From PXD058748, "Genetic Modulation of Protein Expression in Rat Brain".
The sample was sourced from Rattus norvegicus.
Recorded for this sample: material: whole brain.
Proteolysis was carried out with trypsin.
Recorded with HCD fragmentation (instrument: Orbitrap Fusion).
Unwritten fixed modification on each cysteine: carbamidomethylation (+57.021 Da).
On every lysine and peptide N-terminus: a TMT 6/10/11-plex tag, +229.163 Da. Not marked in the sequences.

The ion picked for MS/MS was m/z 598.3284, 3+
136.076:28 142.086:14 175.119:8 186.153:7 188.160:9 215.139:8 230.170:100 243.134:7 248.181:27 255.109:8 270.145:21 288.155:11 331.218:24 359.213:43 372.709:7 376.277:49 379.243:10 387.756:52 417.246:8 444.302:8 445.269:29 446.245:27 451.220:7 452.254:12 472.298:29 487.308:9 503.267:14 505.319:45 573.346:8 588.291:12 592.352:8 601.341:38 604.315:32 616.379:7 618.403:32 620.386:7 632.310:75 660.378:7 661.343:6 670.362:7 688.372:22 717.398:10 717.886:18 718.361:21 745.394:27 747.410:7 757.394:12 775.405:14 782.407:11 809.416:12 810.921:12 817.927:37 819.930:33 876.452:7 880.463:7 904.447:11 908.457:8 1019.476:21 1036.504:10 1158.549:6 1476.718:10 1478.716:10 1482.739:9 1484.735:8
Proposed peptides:
1. ELESSEDRLEK (very strong)
Elemental formula: C70[13C]8H131N17[15N]2O28
Calculated mass: 1791.9620 Da
Matched intensity: 53%
Bonds covered: 10 of 10
From protein: Leucine zipper protein 1 (Luzp1, Q9ESV1)
Location: 164-174
Residues the ladder does not order: none
Matched peaks: y1+ at 376.277, y2+ at 505.319, y3+ at 618.403, y4++ at 387.756, y5++ at 445.269, y9++ at 661.343, y10++ at 717.886, b1+ at 359.213, b2+ at 472.298, b3+ at 601.341, b4+ at 688.372, b5+ at 775.405, b6+ at 904.447, b7+ at 1019.476, b8++ at 588.291, y2-H2O+ at 487.308, y4-NH3++ at 379.243, b4-H2O+ at 670.362, b5-H2O+ at 757.394, b8-NH3+ at 1158.549, a1+ at 331.218, a2+ at 444.302, a3+ at 573.346, a4+ at 660.378, a5+ at 747.410, a6+ at 876.452, int. LE-CO at 215.139, int. LE at 243.134, intact tag at 230.170